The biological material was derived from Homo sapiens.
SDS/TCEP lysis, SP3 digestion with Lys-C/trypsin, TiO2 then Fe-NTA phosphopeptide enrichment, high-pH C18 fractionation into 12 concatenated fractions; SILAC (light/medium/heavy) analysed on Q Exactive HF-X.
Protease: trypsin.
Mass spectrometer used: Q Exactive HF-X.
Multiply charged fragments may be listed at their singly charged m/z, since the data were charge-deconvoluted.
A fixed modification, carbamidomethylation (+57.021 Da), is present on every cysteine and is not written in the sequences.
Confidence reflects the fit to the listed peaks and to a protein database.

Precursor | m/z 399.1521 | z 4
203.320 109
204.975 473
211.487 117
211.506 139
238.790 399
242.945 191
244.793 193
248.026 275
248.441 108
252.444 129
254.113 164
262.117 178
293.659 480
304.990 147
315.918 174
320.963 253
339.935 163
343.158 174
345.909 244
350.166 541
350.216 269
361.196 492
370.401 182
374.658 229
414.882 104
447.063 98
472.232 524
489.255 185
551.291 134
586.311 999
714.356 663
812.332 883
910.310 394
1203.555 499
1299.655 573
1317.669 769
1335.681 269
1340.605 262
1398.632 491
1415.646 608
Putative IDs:
* GHS[+79.9663]RS[+79.9663]RS[+79.9663]PQWR | 35%
Precursor neutral mass: 1592.579 Da
Peak identities: 293.659 y4^2, 361.196 y2, 374.658 precursor-H3PO4^4, 472.232 y3-NH3, 489.255 y3, 586.311 y4, 910.310 b7-H3PO4